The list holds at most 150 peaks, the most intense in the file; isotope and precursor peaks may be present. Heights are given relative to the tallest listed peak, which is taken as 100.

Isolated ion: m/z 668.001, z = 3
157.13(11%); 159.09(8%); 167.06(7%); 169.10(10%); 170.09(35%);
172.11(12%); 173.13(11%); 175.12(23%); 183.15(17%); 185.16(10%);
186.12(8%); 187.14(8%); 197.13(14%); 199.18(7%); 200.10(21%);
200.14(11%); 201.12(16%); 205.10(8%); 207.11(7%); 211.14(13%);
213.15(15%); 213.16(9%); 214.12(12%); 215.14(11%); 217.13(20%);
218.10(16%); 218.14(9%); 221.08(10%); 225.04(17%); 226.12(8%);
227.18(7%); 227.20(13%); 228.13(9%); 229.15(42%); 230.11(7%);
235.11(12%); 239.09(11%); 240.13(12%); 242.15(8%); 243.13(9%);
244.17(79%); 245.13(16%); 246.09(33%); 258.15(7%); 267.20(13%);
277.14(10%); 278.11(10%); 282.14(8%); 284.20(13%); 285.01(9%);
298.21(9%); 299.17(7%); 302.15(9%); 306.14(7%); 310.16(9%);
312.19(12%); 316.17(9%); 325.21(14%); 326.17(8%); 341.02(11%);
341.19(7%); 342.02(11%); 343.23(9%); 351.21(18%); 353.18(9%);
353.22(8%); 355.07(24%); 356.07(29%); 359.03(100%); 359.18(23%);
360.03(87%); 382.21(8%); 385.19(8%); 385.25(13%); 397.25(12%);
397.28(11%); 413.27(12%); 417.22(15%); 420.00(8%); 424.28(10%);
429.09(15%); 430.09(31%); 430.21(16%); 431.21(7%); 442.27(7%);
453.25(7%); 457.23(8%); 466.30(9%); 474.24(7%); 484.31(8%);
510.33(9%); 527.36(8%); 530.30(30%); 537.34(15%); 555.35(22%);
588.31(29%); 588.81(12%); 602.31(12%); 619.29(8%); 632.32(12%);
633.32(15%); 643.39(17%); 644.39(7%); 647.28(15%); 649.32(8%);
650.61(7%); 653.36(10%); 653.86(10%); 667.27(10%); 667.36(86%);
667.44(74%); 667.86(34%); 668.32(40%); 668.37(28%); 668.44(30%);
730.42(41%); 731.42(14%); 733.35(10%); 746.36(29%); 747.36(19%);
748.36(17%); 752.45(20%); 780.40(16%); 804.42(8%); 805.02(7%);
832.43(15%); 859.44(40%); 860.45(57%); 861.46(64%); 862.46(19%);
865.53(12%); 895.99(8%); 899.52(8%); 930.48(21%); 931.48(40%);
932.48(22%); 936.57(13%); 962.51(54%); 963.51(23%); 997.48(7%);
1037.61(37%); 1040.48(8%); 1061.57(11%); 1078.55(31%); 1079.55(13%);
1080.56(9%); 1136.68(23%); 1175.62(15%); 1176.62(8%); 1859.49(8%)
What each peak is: 175.12 (y1) | 218.10 (a2) | 246.09 (b2) | 306.14 (int. AYA) | 316.17 (int. MLA) | 359.18 (b3) | 417.22 (y3) | 430.21 (b4) | 442.27 (int. SLIQ) | 530.30 (y4) | 588.31 (y10++) | 588.81 (y10++ iso1) | 643.39 (y5) | 644.39 (y5 iso1) | 730.42 (y6) | 731.42 (y6 iso1) | 861.46 (y7) | 862.46 (y7 iso1) | 962.51 (y8) | 963.51 (y8 iso1) | 1040.48 (b9) | 1061.57 (y9) | 1175.62 (y10) | 1176.62 (y10 iso1)
Sequence: [Carbamidomethyl]-GMLAYAYNVTMSLIQNR
Posterior probability: 70%
Precursor neutral mass: 2000.981 Da

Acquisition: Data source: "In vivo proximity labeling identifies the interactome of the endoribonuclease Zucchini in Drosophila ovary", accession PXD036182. The material is from Drosophila melanogaster. Experimental condition: material: ovary; genotype: transgenic Zucchini-TurboID; treatment: bait: Zucchini-TurboID; extract: streptavidin-enriched biotinylated peptides. The enzyme used for digestion was trypsin. Data were collected with HCD fragmentation on Orbitrap Eclipse.